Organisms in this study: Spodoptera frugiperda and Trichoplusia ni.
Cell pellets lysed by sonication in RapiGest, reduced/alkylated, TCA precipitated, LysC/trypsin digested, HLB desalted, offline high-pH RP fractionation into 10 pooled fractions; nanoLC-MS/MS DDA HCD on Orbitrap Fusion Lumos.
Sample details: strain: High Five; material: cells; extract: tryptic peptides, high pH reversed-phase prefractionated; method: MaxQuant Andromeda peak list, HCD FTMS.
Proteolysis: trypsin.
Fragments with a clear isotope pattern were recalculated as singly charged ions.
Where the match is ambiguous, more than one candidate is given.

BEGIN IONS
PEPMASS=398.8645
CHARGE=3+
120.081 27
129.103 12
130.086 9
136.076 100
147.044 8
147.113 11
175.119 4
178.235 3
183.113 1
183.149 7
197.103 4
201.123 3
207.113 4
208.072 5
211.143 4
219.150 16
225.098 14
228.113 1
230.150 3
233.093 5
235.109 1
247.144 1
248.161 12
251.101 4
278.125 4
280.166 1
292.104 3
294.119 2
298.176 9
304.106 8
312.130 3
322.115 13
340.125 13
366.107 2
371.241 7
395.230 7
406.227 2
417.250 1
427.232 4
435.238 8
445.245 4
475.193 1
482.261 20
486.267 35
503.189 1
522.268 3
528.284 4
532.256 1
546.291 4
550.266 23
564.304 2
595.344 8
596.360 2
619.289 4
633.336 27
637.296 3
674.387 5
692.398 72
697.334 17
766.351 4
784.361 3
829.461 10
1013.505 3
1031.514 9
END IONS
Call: YDSHPLSFTK
Estimated confidence: 0.99
Modified residues: none
Molecular formula: C55H79N13O17
Intensity explained: 66%
Order taken from the database: D2-S3
Peak labels: imm. Y at 136.076; y6 at 692.398; imm. F at 120.081; y4 at 482.261; internal-SH at 225.098; internal-DSH at 340.125; internal-DSH-H2O at 322.115; y2 at 248.161; y1-H2O at 129.103; y1 at 147.113; y7 at 829.461; y5++ at 298.176; y9 at 1031.514; y1-NH3 at 130.086; y5 at 595.344; internal-SHPL at 435.238; y3 at 395.230; internal-PL-CO at 183.149; y6-H2O at 674.387; internal-PLSF at 445.245; a2 at 251.101; internal-SF-CO at 207.113; internal-SH-CO at 197.103; internal-PL at 211.143; internal-PLSFT at 546.291; y9-H2O at 1013.505; y2-H2O at 230.150; internal-LS at 201.123; y7-H2O++ at 406.227; b4 at 503.189; internal-SF at 235.109; internal-LS-H2O at 183.113; a4 at 475.193